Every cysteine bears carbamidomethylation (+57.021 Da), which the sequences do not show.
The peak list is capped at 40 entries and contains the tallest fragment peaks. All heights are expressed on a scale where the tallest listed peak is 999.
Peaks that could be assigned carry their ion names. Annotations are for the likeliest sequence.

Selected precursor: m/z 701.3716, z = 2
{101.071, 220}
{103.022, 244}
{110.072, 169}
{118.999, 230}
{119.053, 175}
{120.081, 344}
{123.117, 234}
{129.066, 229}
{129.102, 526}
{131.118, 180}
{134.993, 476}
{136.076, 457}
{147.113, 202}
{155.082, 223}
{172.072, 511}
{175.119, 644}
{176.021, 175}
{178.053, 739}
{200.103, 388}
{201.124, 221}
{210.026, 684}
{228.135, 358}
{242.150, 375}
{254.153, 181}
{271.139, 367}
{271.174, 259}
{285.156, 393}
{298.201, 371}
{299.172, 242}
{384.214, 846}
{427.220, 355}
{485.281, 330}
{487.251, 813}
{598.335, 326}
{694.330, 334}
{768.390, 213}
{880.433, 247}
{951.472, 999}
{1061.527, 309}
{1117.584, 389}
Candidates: no peptide assigned

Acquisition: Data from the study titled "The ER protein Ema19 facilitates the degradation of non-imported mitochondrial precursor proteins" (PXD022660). The study's record names Chlamydomonas reinhardtii and Saccharomyces cerevisiae. Sample details: material: cell lysate; medium: full medium with 2% glucose; extract: GFP-Trap co-immunoprecipitation, on-bead tryptic digest. Protease for the digest: trypsin. Instrument for these spectra: Q Exactive HF. Multiply charged fragments may be listed at their singly charged m/z, since the data were charge-deconvoluted.